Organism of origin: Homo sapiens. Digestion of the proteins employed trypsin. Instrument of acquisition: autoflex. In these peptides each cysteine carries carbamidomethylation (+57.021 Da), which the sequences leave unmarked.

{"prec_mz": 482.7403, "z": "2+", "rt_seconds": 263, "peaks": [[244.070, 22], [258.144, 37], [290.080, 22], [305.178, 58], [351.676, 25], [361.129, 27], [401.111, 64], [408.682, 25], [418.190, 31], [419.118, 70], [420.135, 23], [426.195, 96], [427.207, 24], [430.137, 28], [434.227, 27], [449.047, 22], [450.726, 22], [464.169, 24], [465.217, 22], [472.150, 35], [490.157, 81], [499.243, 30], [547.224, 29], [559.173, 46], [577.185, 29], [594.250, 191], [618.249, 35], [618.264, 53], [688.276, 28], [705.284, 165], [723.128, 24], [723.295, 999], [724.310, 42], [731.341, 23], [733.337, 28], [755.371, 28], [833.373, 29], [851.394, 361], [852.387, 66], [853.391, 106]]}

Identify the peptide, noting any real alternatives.
LKECEASK - 99%

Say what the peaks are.
258.144  int(KE)
290.080  int(EC)
305.178  y3
401.111  int(ECE-H2O)
419.118  int(ECE)
426.195  y7++
434.227  y4
490.157  int(ECEA)
594.250  y5
705.284  y6-H2O
723.295  y6
731.341  b6
833.373  y7-H2O
851.394  y7

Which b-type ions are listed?
b6.

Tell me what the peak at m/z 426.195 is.
The identity of the m/z 426.195 peak is y7++: the last 7 residues (KECEASK), charge 2+.

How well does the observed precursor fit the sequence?
Since the calculated m/z is 482.7420, the error works out to -3.6 ppm.

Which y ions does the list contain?
y3, y4, y5, y6 and y7.